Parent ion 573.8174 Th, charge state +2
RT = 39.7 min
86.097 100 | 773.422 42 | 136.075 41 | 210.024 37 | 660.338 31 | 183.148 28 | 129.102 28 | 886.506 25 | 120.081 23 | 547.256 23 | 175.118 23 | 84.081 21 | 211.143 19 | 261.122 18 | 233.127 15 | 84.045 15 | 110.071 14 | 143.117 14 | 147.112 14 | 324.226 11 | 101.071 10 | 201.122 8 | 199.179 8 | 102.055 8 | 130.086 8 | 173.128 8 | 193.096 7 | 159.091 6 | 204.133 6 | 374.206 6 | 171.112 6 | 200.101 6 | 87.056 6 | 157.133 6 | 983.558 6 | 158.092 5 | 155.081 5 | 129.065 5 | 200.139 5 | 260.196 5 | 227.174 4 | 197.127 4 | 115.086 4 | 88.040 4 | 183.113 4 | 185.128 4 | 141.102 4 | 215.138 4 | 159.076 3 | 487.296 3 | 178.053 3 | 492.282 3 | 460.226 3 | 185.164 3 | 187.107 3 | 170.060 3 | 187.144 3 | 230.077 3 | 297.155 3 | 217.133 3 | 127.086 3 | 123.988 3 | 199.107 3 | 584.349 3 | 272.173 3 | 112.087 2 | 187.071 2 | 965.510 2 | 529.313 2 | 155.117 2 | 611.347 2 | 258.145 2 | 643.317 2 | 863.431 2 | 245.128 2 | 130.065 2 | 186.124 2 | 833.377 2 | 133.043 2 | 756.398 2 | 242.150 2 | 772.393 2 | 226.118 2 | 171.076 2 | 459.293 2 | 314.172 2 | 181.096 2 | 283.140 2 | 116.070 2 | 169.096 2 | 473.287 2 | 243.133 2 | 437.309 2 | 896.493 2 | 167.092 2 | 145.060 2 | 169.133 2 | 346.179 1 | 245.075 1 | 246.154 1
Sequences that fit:
* YPILLSNGNR, probability 0.99
Mods: none; Chemical formula: C51H83N15O15; Calculated mass: 1145.6193 Da; Explained intensity: 55%; Bond coverage: 8 of 9; From protein: Aminopeptidase N (PTTT1_LOCUS22164, A0A8J9T5D8); Protein's organism: Phaeodactylum tricornutum; Residues the ladder does not order: G8-N9
Peak assignments:
175.118  y1
346.179  y3
460.226  y4
547.256  y5
660.338  y6
773.422  y7
886.506  y8
983.558  y9
492.282  y9^2+
261.122  b2
374.206  b3
158.092  y1-NH3
643.317  y6-NH3
756.398  y7-NH3
233.127  a2
173.128  int LS-CO
183.113  int LS-H2O
183.148  int PI-CO
199.179  int IL-CO
201.122  int LS
211.143  int PI
227.174  int IL
324.226  int PIL
437.309  int PILL
86.097  imm. L/I
87.056  imm. N
112.087  imm. R-NH3
136.075  imm. Y

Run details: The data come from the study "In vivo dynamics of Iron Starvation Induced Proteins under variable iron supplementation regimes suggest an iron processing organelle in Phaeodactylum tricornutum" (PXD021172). The sample was obtained from Phaeodactylum tricornutum. Conditions of this sample: material: cells. The digestion used trypsin. Source instrument: Q Exactive Plus.